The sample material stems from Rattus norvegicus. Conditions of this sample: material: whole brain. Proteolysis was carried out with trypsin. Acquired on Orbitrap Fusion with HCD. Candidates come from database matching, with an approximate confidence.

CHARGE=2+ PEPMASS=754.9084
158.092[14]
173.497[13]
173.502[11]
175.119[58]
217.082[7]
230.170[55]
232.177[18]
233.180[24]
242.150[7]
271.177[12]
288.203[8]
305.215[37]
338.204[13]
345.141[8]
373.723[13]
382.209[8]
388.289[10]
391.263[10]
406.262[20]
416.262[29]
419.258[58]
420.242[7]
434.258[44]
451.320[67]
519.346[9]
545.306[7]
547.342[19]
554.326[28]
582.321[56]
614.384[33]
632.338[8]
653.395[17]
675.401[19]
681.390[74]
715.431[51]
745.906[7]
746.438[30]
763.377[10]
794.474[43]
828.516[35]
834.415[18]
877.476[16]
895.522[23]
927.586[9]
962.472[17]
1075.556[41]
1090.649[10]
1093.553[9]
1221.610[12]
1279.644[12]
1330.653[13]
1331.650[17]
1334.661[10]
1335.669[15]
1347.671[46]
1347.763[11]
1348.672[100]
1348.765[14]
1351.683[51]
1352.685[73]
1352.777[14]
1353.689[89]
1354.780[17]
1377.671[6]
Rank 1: (+304.21)-ELQAMSEQLR
Probability: 0.99
Elemental formula: C57[13C]7H110N16[15N]2O21S; Precursor error: +2.2 ppm; Explained intensity: 28%; Order not fixed by the main ion series: none
Fragment assignments:
158.092  y(1)-NH3
175.119  y(1)
271.177  y(2)-NH3
288.203  y(2)
305.215  tag ion
345.141  SEQ internal
406.262  a(1)
416.262  y(3)
434.258  b(1)
519.346  a(2)
545.306  y(4)
547.342  b(2)
632.338  y(5)
675.401  b(3)
745.906  prec-H2O 2+
746.438  b(4)
763.377  y(6)
834.415  y(7)
877.476  b(5)
962.472  y(8)
1075.556  y(9)
1093.553  b(7)
1221.610  b(8)